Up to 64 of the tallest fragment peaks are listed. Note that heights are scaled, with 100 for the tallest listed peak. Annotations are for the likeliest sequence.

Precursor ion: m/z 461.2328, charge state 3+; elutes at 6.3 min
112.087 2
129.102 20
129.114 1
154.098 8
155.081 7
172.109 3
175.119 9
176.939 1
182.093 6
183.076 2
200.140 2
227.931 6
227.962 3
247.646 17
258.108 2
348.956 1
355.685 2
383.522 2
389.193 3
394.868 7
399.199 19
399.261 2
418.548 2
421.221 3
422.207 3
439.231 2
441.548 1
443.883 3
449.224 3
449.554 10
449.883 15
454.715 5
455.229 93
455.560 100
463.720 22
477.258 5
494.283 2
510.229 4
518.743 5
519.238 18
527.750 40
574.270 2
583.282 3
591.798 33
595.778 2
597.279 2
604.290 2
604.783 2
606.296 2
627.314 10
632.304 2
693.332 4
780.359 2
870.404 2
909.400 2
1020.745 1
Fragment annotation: y1 (175.119); y3 (494.283); y3²⁺ (247.646); y5²⁺ (355.685); y6²⁺ (399.199); y7²⁺ (463.720); y8²⁺ (527.750); y9²⁺ (591.798); y9³⁺ (394.868); y10²⁺ (627.314); y10³⁺ (418.548); b10²⁺ (604.290); y3-NH3 (477.258); y4-NH3 (606.296); y5-NH3 (693.332); y6-NH3 (780.359); y7-NH3 (909.400); y7-H2O²⁺ (454.715); y8-H2O²⁺ (518.743); y8-NH3²⁺ (519.238); y9-NH3²⁺ (583.282); b2-H2O (182.093); b2-NH3 (183.076); b4-NH3 (439.231); b8-H2O (870.404); b10-NH3²⁺ (595.778); a2 (172.109); precursor-H2O³⁺ (455.229); precursor-NH3³⁺ (455.560); int AK (200.140); int QE (258.108); R-NH3 immonium (112.087); R immonium (129.114)
Suggested sequence: QAKQESSEYRR
Estimated probability: 99%
Also possible: none close
Chemical formula: C56H92N20O21 | Matched intensity: 80% | Bonds covered: 8 of 10 | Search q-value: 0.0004 | Protein match: Vimentin (Vim, E3VX82) | Location: 311-321 | Species: Heterocephalus glaber | Neutral mass: 1380.677 Da | Residues the ladder does not order: S7-E8, Y9-R10

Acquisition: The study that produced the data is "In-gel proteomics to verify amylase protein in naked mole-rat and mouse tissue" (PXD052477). Organisms in this study: Mus musculus and Heterocephalus glaber. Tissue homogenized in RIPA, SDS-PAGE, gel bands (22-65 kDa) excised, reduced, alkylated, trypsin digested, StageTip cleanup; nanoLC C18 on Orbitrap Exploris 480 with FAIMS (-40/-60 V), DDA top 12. Experimental condition: extract: in-gel tryptic digest. Proteolytic enzyme: trypsin. Acquisition: HCD on Orbitrap Exploris 480.